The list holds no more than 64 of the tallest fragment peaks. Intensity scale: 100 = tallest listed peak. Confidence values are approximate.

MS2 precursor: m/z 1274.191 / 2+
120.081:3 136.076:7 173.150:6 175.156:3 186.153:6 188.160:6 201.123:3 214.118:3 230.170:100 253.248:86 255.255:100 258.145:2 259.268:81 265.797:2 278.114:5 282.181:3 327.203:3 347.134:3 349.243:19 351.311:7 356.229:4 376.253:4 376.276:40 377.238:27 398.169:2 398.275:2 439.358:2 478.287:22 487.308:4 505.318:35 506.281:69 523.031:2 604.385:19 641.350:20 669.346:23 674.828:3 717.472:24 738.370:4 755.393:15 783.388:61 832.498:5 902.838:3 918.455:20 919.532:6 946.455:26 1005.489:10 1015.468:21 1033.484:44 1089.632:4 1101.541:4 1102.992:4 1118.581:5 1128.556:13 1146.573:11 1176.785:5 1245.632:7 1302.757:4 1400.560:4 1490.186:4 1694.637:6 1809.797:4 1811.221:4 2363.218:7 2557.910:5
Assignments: [(376.276, "y1 +K[TMT6plex]"), (505.318, "y2 +E"), (604.385, "y3 +V"), (717.472, "y4 +I"), (832.498, "y5 +D"), (919.532, "y6 +S"), (1089.632, "y8 +GI"), (1302.757, "y11 +GGV"), (377.238, "b1 +[TMT6plex]-F"), (506.281, "b2 +E"), (669.346, "b3 +Y"), (783.388, "b4 +N"), (946.455, "b5 +Y"), (1033.484, "b6 +S"), (1146.573, "b7 +I"), (1245.632, "b8 +V"), (487.308, "y2-H2O"), (1015.468, "b6-H2O"), (1128.556, "b7-H2O"), (349.243, "a1"), (478.287, "a2"), (641.350, "a3"), (755.393, "a4"), (918.455, "a5"), (1005.489, "a6"), (201.123, "SI internal"), (214.118, "VGG internal"), (258.145, "GIS internal"), (278.114, "YN internal"), (327.203, "IVGG internal"), (120.081, "Imm-F"), (136.076, "Imm-Y"), (230.170, "intact tag")]
Hits:
1) [TMT6plex]-FEYNYSIVGGVGISDIVEK[TMT6plex] | 0.99
Modified residues: a TMT 6/10/11-plex tag on the N-terminus and a TMT 6/10/11-plex tag on K19
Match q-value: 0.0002
Protein match: ABA-responsive protein ABR18 (Q06930)
Position in protein: 79-97

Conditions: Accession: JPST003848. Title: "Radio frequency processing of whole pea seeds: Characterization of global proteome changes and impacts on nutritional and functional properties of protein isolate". Origin (species): Lathyrus oleraceus subsp. oleraceus. Sample conditions: material: seed protein isolate. Proteolytic enzyme: trypsin. What were the spectra measured on? Q Exactive.